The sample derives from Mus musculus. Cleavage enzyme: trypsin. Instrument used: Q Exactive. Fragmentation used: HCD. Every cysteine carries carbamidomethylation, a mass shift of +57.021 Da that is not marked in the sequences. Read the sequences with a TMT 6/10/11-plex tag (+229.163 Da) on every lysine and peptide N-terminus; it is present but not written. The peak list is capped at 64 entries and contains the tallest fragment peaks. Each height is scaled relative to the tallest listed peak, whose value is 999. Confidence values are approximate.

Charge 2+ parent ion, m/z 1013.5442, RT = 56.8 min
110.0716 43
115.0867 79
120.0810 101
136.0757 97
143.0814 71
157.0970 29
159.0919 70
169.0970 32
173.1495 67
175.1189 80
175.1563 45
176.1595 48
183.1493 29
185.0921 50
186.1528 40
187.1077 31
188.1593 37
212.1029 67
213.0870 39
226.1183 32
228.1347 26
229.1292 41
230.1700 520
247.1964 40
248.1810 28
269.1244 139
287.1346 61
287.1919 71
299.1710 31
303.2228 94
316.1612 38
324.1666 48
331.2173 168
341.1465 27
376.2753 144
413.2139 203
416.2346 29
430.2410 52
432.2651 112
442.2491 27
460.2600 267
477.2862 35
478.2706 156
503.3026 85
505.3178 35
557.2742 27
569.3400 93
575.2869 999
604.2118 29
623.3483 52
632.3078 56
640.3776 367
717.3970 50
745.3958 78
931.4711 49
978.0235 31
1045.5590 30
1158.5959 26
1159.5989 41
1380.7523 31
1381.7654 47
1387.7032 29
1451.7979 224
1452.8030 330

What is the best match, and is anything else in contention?
TEN(deam)GLWLNVEPLPSRA
Probability: 0.99

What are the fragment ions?
internal PS-CO 157.0970
imm W 159.0919
internal PS 185.0921
internal LN 228.1347
y2-NH3 229.1292
intact tag 230.1700
a1 303.2228
y3-NH3 316.1612
b1 331.2173
y4-NH3 413.2139
y4 430.2410
a2 432.2651
b2-H2O 442.2491
b2 460.2600
b3-H2O 557.2742
b3 575.2869
y6-NH3 623.3483
b4 632.3078
y6 640.3776
y13-H2O++ 717.3970
b5 745.3958
b6 931.4711
b8 1158.5959
y13 1451.7979
y13 iso1 1452.8030

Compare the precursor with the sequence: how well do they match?
The m/z calculates to 1013.5440, so the error is +0.2 ppm.

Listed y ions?
y4, y6 and y13.

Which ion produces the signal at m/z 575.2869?
The peak at m/z 575.2869 is assigned to b3, which represents the first 3 residues (TEN), charge 1+.